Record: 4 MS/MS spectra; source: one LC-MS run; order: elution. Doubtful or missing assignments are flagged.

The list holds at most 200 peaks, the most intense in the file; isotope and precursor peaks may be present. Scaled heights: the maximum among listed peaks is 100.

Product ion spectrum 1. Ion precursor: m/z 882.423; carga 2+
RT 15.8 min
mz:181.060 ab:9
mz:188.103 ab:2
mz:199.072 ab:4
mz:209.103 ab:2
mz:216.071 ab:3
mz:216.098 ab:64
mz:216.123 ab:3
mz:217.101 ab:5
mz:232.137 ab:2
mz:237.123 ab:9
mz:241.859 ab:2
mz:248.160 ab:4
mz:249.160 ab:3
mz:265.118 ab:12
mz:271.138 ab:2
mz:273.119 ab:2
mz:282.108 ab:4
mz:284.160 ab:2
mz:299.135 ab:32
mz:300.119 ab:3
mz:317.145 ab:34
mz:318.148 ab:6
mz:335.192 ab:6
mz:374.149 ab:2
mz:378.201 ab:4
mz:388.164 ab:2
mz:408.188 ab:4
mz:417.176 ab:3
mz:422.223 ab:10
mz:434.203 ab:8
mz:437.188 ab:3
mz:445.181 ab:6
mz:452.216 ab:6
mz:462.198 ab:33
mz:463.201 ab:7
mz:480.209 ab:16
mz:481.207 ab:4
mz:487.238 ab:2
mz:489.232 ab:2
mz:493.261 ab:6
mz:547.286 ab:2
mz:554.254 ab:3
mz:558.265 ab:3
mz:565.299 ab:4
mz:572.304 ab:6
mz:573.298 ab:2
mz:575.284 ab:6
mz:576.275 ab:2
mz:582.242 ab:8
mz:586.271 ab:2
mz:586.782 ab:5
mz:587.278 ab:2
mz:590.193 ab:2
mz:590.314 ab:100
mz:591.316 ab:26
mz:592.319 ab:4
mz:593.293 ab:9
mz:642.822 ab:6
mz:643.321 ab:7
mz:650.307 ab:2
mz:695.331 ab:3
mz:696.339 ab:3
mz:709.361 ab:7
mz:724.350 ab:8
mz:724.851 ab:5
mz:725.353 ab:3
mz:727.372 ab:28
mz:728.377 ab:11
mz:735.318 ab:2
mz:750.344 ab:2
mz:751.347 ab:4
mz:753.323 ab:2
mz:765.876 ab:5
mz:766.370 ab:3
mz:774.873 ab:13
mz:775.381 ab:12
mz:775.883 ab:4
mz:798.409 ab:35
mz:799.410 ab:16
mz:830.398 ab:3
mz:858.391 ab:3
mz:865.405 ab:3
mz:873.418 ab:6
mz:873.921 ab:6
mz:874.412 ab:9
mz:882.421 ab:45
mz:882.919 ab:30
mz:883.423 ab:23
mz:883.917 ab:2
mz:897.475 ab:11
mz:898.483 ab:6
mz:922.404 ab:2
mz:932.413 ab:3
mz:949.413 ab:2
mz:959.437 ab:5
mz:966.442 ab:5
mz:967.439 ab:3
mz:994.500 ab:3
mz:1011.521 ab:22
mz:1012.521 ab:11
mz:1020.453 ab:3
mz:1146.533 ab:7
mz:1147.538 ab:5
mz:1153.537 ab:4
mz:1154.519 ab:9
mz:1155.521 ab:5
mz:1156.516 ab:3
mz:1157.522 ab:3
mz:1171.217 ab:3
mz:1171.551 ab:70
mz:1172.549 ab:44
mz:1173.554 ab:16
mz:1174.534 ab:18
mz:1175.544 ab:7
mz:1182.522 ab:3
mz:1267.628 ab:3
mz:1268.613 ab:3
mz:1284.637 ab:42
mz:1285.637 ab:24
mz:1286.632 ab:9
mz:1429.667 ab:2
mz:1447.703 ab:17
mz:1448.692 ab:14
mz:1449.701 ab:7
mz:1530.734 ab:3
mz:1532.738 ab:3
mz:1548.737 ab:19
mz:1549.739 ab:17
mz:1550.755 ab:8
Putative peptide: SQTYVC[Propionamide]NVAHPASSTK
Certainty: fair
Interpreted peaks:
188.10: a2+
199.07: b2-NH3+
209.10: internal-AH
216.10: b2+
217.10: b2+ iso1
237.12: internal-TY-CO
248.16: y2+
265.12: internal-TY
299.14: b3-H2O+
300.12: b3-NH3+
317.15: b3+
318.15: b3+ iso1
335.19: y3+
388.16: internal-VC[Propionamide]N
422.22: y4+
437.19: internal-YVC[Propionamide]
452.22: a4+
462.20: b4-H2O+
463.20: b4-H2O+ iso1
480.21: b4+
493.26: y5+
572.30: y6-H2O+
590.31: y6+
591.32: y6+ iso1
592.32: y6+ iso2
593.29: y11++
642.82: y12++
643.32: y12++ iso1
709.36: y7-H2O+
724.35: y13++
724.85: y13++ iso1
725.35: y13++ iso2
727.37: y7+
728.38: y7+ iso1
735.32: b6-H2O+
753.32: b6+
765.88: y14-H2O++
774.87: y14++
775.38: y14++ iso1
775.88: y14++ iso2
798.41: y8+
799.41: y8+ iso1
830.40: y15-NH3++
873.42: precursor-H2O++
873.92: precursor-H2O++ iso1
882.42: precursor++
882.92: precursor++ iso1
883.42: precursor++ iso2
883.92: precursor++ iso3
897.48: y9+
898.48: y9+ iso1
949.41: b8-NH3+
966.44: b8+
967.44: b8+ iso1
994.50: y10-NH3+
1011.52: y10+
1012.52: y10+ iso1
1020.45: b9-NH3+
1146.53: a10+
1147.54: a10+ iso1
1174.53: b10+
1175.54: b10+ iso1
1284.64: y12+
1285.64: y12+ iso1
1286.63: y12+ iso2
1429.67: b13+
1447.70: y13+
1530.73: y14-H2O+
1548.74: y14+
1549.74: y14+ iso1
1550.76: y14+ iso2

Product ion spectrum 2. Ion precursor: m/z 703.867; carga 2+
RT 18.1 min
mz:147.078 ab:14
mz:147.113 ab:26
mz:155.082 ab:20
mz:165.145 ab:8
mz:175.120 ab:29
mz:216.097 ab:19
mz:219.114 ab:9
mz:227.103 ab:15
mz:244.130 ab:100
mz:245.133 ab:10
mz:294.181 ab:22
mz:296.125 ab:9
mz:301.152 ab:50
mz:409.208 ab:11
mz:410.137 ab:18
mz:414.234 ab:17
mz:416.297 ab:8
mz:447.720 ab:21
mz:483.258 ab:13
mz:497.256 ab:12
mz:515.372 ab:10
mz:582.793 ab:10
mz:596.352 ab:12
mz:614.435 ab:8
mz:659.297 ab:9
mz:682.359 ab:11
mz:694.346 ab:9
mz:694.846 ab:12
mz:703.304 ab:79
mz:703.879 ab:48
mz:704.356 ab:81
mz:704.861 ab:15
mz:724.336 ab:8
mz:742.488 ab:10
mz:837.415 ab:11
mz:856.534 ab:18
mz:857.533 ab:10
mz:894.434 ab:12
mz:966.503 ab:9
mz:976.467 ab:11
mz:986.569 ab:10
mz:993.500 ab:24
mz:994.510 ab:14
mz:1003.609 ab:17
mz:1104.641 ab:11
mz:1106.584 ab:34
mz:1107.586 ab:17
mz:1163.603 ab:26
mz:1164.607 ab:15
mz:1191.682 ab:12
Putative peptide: KAEEEHLGVLGPQ
Certainty: firm
PTMs: none | Molecular formula: C61H99N17O21
Interpreted peaks:
147.08: y1+
155.08: internal-GP
227.10: y2-NH3+
244.13: y2+
245.13: y2+ iso1
301.15: y3+
414.23: y4+
447.72: b8++
497.26: b9++
724.34: b6+
837.42: b7+
894.43: b8+
976.47: b9-NH3+
993.50: b9+
994.51: b9+ iso1
1106.58: b10+
1107.59: b10+ iso1
1163.60: b11+
1164.61: b11+ iso1

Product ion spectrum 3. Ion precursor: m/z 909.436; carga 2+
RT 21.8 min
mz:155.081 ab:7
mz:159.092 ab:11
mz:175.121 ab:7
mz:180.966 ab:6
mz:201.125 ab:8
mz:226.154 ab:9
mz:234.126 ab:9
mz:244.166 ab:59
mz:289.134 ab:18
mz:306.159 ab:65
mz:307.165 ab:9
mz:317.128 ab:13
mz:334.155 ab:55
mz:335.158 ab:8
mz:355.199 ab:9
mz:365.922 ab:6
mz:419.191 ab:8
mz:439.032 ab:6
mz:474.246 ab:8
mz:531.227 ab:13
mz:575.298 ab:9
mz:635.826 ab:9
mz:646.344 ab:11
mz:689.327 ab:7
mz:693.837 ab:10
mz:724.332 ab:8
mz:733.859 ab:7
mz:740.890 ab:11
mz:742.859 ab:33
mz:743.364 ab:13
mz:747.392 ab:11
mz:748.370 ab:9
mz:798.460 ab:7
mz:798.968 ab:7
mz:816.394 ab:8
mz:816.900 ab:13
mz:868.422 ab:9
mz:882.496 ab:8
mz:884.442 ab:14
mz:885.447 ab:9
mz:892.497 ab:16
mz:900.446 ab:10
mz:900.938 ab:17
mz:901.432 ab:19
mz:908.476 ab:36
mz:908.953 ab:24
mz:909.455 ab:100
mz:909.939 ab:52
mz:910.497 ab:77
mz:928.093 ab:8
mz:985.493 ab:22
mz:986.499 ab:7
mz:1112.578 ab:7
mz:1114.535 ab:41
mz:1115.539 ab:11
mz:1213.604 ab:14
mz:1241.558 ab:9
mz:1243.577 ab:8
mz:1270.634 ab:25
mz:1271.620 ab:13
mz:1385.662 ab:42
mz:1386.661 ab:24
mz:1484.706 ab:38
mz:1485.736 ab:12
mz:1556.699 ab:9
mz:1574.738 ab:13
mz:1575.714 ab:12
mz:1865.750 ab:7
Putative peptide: WFVDGVETHTATTEPK
Certainty: firm
PTMs: none | Molecular formula: C82H120N20O27
Interpreted peaks:
159.09: imm W
226.15: y2-H2O+
244.17: y2+
306.16: a2+
307.17: a2+ iso1
334.16: b2+
335.16: b2+ iso1
355.20: y3-H2O+
419.19: internal-FVDG
575.30: y5+
635.83: y12++
646.34: y6+
733.86: y14-H2O++
742.86: y14++
743.36: y14++ iso1
747.39: y7+
816.39: y15++
816.90: y15++ iso1
884.44: y8+
885.45: y8+ iso1
900.45: precursor-H2O++
900.94: precursor-NH3++
901.43: precursor-NH3++ iso1
985.49: y9+
986.50: y9+ iso1
1114.54: y10+
1115.54: y10+ iso1
1213.60: y11+
1243.58: b11+
1270.63: y12+
1385.66: y13+
1386.66: y13+ iso1
1484.71: y14+
1556.70: b14-H2O+
1574.74: b14+

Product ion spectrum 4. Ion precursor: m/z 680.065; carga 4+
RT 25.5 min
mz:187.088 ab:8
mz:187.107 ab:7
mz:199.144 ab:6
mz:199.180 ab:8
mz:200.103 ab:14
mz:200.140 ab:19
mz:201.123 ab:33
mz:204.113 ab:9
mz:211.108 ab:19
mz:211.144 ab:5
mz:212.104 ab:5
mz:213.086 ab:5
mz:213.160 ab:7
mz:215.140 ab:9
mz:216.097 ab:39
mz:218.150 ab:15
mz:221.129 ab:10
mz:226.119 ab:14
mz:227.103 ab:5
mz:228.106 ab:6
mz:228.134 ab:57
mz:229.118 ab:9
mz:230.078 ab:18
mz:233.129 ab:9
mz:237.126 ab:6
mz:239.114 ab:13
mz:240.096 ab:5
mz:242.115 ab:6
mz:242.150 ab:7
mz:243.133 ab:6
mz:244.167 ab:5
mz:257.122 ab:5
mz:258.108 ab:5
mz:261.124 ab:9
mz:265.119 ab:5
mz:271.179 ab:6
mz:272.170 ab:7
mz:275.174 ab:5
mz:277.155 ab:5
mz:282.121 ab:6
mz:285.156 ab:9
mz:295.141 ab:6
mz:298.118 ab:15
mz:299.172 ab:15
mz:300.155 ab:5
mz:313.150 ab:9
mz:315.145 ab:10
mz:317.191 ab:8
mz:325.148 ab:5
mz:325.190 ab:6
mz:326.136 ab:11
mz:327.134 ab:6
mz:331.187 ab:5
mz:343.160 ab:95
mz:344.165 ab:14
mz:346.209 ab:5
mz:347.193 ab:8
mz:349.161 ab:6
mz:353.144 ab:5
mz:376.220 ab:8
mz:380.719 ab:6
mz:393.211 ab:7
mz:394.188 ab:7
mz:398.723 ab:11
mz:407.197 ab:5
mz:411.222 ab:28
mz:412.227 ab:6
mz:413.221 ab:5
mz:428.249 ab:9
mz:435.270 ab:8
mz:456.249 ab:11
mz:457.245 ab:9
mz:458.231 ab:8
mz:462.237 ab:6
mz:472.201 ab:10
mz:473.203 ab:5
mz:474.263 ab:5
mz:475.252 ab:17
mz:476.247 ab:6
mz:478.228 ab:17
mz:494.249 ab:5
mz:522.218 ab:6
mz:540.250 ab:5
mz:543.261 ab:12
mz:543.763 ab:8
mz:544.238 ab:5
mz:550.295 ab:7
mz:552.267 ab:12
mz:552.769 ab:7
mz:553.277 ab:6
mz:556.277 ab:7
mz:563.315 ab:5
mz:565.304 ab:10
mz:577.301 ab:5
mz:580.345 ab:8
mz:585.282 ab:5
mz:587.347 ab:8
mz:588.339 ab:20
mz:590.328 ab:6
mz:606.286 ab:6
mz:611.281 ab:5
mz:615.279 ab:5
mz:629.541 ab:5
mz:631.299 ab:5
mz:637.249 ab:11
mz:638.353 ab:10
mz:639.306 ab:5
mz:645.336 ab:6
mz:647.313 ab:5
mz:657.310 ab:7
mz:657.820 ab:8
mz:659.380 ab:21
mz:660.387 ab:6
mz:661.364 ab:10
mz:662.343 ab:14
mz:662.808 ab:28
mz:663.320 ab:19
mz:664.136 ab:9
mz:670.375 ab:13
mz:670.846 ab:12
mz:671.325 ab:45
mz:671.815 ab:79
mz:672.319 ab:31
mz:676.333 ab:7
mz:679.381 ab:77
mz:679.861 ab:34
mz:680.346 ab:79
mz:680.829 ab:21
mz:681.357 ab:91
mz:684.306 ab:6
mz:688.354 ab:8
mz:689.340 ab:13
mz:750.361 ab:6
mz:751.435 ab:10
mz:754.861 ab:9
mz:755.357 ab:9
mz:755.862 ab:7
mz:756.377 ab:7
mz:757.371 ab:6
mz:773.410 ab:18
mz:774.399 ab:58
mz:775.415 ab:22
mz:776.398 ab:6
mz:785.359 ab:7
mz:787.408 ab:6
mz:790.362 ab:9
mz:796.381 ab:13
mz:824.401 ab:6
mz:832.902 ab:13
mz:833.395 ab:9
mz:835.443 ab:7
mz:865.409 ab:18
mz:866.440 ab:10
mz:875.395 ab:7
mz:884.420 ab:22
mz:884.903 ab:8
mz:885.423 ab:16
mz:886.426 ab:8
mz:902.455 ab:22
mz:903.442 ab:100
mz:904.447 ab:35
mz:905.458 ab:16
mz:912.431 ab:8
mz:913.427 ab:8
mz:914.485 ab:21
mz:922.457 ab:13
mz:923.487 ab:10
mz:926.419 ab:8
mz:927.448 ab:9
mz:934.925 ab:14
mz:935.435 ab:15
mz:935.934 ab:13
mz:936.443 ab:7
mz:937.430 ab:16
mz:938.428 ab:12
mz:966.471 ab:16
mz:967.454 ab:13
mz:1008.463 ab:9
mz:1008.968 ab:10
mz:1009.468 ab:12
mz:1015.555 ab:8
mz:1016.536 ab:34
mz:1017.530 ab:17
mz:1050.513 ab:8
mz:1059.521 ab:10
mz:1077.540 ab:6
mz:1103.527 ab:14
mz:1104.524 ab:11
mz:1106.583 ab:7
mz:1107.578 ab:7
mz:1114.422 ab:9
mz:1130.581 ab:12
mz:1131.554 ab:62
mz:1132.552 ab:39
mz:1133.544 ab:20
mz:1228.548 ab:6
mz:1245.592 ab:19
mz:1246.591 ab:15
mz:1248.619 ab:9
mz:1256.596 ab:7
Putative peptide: WQQGTTFTCGVMHEALHNHYTQK
Certainty: good
PTMs: none | Molecular formula: C119H173N35O35S2
Interpreted peaks:
226.12: y5+++
275.17: y2+
298.12: b2-NH3+
315.15: b2+
376.22: y3+
556.28: y9++
676.33: y5+
684.31: b6-H2O+
689.34: y11++
754.86: y12++
755.36: y12++ iso1
755.86: y12++ iso2
824.40: y14-NH3++
832.90: y14++
875.40: y15-H2O++
884.42: y15++
926.42: y16-NH3++
927.45: y7+
934.93: y16++
935.44: y16++ iso1
935.93: y16++ iso2
936.44: y16++ iso3
1008.46: y17++
1008.97: y17++ iso1
1009.47: y17++ iso2

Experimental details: Protein digestion was performed with trypsin. Spectra from Orbitrap Exploris 240, fragmentation method HCD.